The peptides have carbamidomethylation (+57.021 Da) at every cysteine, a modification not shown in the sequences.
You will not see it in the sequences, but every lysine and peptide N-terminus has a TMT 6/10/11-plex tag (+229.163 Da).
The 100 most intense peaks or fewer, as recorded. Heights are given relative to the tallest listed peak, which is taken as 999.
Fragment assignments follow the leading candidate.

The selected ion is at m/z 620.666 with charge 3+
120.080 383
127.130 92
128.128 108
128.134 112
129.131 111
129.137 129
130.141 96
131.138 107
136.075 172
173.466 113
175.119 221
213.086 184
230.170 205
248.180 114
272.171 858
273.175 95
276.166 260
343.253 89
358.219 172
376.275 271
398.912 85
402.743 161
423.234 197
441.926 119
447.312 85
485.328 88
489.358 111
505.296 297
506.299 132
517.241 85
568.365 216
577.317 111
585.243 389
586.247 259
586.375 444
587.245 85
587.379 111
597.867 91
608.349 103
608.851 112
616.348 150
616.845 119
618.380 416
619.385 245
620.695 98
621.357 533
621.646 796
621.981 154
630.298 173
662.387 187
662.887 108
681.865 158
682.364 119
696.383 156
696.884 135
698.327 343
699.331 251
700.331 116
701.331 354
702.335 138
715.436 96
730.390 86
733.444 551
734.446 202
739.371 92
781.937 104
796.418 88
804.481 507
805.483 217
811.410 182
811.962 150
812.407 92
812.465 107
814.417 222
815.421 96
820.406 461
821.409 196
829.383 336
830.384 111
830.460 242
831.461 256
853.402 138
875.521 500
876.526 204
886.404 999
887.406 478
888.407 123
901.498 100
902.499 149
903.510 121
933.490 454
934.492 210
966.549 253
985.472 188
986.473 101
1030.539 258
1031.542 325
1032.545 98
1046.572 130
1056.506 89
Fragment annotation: 886.404 (y8), 733.444 (b5), 804.481 (b6), 875.521 (b7), 887.406 (y8 M+1), 586.375 (b4), 120.080 (imm. F), 829.383 (y7), 276.166 (y2), 175.119 (y1), 805.483 (b6 M+1), 568.365 (b4-H2O), 230.170 (whole tag), 876.526 (b7 M+1), 734.446 (b5 M+1), 423.234 (y3), 985.472 (y9), 136.075 (imm. Y), 129.137 (reporter), 888.407 (y8 M+2), 128.134 (reporter), 587.379 (b4 M+1), 830.384 (y7 M+1), 129.131 (reporter), 128.128 (reporter), 131.138 (reporter), 986.473 (y9 M+1), 715.436 (b5-H2O), 130.141 (reporter), 127.130 (reporter), 343.253 (b1), 1056.506 (y10), 485.328 (b3)
Best candidate: LAATFAAVGGAYDFTR
Match probability: 99%
Formula: C83[13C]4H131N20[15N]O24
Backbone bonds with an ion: 11 of 15
Organism: Chaetomium thermophilum
Stretches of unproven order: G10-D13

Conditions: Species sampled: Thermochaetoides thermophila. The study asks how the thermophilic fungus Chaetomium thermophilum adapts to high temperature. Mycelia grown for 3 days at the minimum, optimum and maximum growth temperatures (30, 50 and 55 °C) were compared by TMT-labelled quantitative proteomics and HILIC-enriched N-glycoproteomics. The sample: strain: CGMCC 3.17990; material: mycelium; medium: CCM medium; time: 3 days growth; temperature: 30, 50 and 55 °C mixed in one TMT set; fraction: 11. Digestion was done with trypsin. Precursors were fragmented using HCD; instrument: Q Exactive Plus.